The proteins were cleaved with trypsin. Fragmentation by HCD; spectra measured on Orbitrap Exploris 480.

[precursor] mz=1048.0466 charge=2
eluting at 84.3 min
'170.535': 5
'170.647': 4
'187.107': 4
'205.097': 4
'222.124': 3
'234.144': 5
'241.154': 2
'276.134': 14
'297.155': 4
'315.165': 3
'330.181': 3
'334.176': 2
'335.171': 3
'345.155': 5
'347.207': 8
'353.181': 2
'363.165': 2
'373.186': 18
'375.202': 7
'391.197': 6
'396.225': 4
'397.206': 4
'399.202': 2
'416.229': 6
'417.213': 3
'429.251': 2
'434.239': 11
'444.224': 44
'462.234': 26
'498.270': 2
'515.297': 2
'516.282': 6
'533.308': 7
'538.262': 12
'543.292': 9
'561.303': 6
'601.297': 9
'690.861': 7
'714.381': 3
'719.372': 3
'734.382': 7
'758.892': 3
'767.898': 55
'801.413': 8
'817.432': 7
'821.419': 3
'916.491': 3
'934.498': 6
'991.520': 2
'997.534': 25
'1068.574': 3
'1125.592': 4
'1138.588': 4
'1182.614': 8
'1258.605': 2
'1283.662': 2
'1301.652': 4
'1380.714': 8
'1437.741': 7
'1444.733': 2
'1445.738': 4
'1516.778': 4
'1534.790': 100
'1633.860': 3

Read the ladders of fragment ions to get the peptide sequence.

Neutral precursor mass: 2094.079 Da, from m/z 1048.0466 at charge 2+.

y ladder, read from the C-terminal end, beginning with water plus a proton (19.018):
y2 234.144: +215.126 = possibly K + S (order not shown)
y3 397.206: +163.062 = Y
y5 601.297: +204.091 = possibly F + G (order not shown)
y6 714.381: +113.084 = L/I
y7 801.413: +87.032 = S
y9 997.534: +196.121 = possibly P + V (order not shown)
y10 1068.574: +71.040 = A
y11 1125.592: +57.018 = G
y12 1182.614: +57.022 = G
y13 1283.662: +101.048 = T
y14 1380.714: +97.052 = P
y15 1437.741: +57.027 = G
y16 1534.790: +97.049 = P
y17 1633.860: +99.070 = V
Interval from the last y ion to the full peptide (MH+): 461.23 = an unassigned stretch

Reading from the N-terminal end, the b series starts at a proton (1.007):
b2 187.107: +186.100 = possibly S + V (order not shown)
b3 334.176: +147.069 = F
b4 391.197: +57.021 = G
b5 462.234: +71.037 = A
b6 561.303: +99.069 = V

Reading, N- to C-terminus: [186.100 Da]FGAVPGPTGGA[196.121 Da]SL[204.091 Da]Y[215.126 Da] (unresolved stretches are given as masses). I and L are not distinguished.

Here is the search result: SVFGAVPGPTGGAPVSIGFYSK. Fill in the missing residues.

186.100 = SV (calculated 186.100)
196.121 = PV (calculated 196.121)
204.091 = GF (calculated 204.090)
215.126 = SK (calculated 215.127)
Peptide mass: 2094.079 Da (calculated).

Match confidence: 99%
What each peak is: 187.107 [b2] | 205.097 [internal-FG] | 234.144 [y2] | 276.134 [internal-FGA] | 334.176 [b3] | 353.181 [internal-PGPT] | 373.186 [b4-H2O] | 375.202 [internal-VFGA] | 391.197 [b4] | 397.206 [y3] | 434.239 [a5] | 444.224 [b5-H2O] | 462.234 [b5] | 533.308 [a6] | 543.292 [b6-H2O] | 561.303 [b6] | 601.297 [y5] | 690.861 [y14 2+] | 714.381 [y6] | 719.372 [y15 2+] | 758.892 [y16-H2O 2+] | 767.898 [y16 2+] | 801.413 [y7] | 817.432 [y17 2+] | 997.534 [y9] | 1068.574 [y10] | 1125.592 [y11] | 1182.614 [y12] | 1283.662 [y13] | 1380.714 [y14] | 1437.741 [y15] | 1516.778 [y16-H2O] | 1534.790 [y16] | 1633.860 [y17]